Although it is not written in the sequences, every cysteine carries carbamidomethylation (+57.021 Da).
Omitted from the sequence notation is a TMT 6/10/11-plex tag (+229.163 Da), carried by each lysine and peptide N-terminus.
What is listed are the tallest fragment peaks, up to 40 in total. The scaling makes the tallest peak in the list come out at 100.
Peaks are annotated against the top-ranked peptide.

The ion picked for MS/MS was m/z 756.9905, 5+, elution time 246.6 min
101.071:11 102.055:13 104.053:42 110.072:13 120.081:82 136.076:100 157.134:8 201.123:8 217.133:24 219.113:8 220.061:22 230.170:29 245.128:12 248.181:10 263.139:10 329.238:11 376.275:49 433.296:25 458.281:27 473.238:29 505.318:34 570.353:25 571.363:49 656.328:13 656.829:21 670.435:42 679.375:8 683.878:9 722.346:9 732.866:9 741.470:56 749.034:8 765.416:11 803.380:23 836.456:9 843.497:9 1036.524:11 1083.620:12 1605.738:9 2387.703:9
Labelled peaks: 376.275 (y(1)+ +K), 433.296 (y(2)+ +G), 570.353 (y(3)+ +H), 1036.524 (y(7)+), 656.328 (y(9)++ +FQ), 803.380 (y(11)++ +YM), 329.238 (b(1)+ +V), 458.281 (b(2)+ +E), 571.363 (b(3)+ +I), 670.435 (b(4)+ +V), 741.470 (b(5)+ +A), 1083.620 (b(8)+ +IND), 217.133 (int PF-CO), 245.128 (int PF), 263.139 (int VY), 473.238 (int DPFI), 101.071 (imm Q), 102.055 (imm E), 104.053 (imm M), 110.072 (imm H), 120.081 (imm F), 136.076 (imm Y), 230.170 (whole tag), 656.829 (y(9)++ iso1)
ID: VEIVAINDPFIDLNYMVYMFQYDSTHGK
ID confidence: good
Calculated monoisotopic mass: 3779.8985 Da | Error: +4.7 ppm | Backbone bonds with an ion: 12 of 27 | Neutral mass: 3779.916 Da | Stretches of unproven order: I6-D8, P9-V17, Y18-M19, F20-Q21, Y22-T25

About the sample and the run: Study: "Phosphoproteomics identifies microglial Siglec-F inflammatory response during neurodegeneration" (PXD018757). Sample source (organism): Mus musculus. Sample conditions: method: TMT labelled, phosphopeptide enrichment, LC-MS/MS. enzyme=trypsin. The technique used to fragment the peptides was HCD.